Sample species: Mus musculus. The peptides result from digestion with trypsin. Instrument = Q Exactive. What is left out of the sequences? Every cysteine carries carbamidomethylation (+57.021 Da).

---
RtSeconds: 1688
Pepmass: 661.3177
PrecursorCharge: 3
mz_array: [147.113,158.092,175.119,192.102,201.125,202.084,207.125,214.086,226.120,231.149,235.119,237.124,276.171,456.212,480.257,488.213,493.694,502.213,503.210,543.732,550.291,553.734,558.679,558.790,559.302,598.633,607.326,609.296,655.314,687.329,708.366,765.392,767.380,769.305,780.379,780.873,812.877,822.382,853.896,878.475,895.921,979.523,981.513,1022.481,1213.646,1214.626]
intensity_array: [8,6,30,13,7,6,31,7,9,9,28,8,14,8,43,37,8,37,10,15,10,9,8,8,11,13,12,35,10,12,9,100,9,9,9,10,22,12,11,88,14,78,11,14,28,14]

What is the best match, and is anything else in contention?
KFM[+15.9949]ADCPHTIGVEFGTR
Confidence: confident

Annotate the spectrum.
y7+ 765.392, y8+ 878.475, y9+ 979.523, y4+ 480.257, b8++ 502.213, y5+ 609.296, int(PH-CO) 207.125, y1+ 175.119, int(PH) 235.119, y11+ 1213.646, b9-H2O++ 543.732, b2+ 276.171, b12++ 687.329, y11++ 607.326, b15++ 853.896, y10-NH3++ 550.291, precursor-H2O+++ 655.314, y6+ 708.366, y14++ 780.379, b6+ 769.305, b8-NH3++ 493.694, y10++ 558.790, y1-NH3+ 158.092

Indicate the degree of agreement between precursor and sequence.
theoretical_mz=661.3135; error=+6.4 ppm.

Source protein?
Ras-related protein Rab-14 (Rab14, Q91V41), residues 35 to 51.

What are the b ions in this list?
b2, b6, b8, b12 and b15.

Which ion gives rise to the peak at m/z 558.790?
That's y10++ at m/z 558.790, in other words the last 10 residues (HTIGVEFGTR), charge 2+.